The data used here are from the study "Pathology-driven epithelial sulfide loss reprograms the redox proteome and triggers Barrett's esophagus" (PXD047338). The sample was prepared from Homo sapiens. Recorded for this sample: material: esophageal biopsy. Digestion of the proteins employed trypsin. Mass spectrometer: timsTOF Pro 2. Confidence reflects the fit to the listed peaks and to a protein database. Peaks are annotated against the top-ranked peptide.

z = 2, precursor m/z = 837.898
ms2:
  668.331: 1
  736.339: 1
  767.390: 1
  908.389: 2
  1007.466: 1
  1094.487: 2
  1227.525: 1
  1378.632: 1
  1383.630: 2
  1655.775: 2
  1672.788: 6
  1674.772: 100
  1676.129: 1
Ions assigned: 908.389 (y8) | 1007.466 (y9 +V) | 1094.487 (y10 +S) | 1383.630 (y13 +STT) | 668.331 (b6) | 767.390 (b7 +V) | 1227.525 (b11) | 1674.772 (p)
Top hit: YKSTTSVSEEDVSSR (fairly high)
Modified residues: none
Elemental formula: C68H111N19O30
Cleavages seen: 5 of 14
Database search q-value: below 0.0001
Protein: PRKC apoptosis WT1 regulator protein (PAWR, Q96IZ0)
Residues whose order the peaks leave open: Y1-K2, S3-T5, S8-D11, V12-R15